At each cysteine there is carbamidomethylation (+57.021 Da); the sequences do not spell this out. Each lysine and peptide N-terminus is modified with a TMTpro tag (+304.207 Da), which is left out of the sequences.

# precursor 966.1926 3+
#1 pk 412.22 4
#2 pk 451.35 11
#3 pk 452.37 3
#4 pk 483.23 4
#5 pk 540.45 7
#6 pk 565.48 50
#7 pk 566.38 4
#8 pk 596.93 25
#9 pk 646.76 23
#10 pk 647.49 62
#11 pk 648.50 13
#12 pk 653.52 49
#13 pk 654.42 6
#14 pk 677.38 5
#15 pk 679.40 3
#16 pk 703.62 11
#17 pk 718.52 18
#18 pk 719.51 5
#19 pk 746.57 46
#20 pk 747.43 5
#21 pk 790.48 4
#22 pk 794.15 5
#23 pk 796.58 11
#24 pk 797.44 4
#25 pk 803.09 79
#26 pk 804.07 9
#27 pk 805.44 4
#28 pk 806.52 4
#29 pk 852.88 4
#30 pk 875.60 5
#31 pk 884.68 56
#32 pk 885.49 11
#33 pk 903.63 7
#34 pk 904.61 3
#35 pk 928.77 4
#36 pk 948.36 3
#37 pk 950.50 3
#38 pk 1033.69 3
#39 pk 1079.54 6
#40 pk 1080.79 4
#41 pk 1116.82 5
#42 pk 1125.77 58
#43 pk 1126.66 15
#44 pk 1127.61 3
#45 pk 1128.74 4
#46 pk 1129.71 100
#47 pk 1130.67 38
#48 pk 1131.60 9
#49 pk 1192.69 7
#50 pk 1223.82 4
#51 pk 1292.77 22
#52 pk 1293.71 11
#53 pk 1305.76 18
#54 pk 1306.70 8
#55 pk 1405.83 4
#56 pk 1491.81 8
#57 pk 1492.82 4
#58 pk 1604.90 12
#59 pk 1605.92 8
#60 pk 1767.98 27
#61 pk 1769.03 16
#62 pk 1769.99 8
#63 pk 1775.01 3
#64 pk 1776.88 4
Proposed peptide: DGTVLCELIN[Deamidated]ALYPEGQAPVK
ID confidence: fairly confident
PTMs: deamidation on N10
Chemical formula: C117[13C]14H212N26[15N]4O40S
Precursor error: +0.4 ppm
Share of listed intensity explained: 87%
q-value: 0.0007
Protein match: Transgelin-2 (TAGLN2, P37802)
Position in protein: 58-78
Measured neutral mass: 2895.556 Da
Annotation:
451.35 y1
647.49 y3
718.52 y4
903.63 y6
1129.71 y8
565.48 y8(2+)
1292.77 y9
646.76 y9(2+)
1405.83 y10
703.62 y10(2+)
796.58 y12(2+)
852.88 y13(2+)
677.38 b4
790.48 b5
950.50 b6
1079.54 b7
1192.69 b8
596.93 b8(2+)
1305.76 b9
653.52 b9(2+)
1491.81 b11
746.57 b11(2+)
1604.90 b12
803.09 b12(2+)
1767.98 b13
884.68 b13(2+)
1125.77 b18(2+)
1223.82 b20(2+)
794.15 b12-18(2+)
875.60 b13-18(2+)
1116.82 b18-18(2+)
648.50 y3 M+1
719.51 y4 M+1
904.61 y6 M+1
1130.67 y8 M+1
1293.71 y9 M+1
1306.70 b9 M+1
1492.82 b11 M+1
1605.92 b12 M+1
1769.03 b13 M+1

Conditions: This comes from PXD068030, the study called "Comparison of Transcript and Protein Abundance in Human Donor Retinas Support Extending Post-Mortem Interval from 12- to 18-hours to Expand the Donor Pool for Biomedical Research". The origin of the sample is Homo sapiens. Protease used: trypsin. The mass spectrometer used was Orbitrap Eclipse, with CID as the fragmentation method. Fragment tolerance: 0.5 m/z.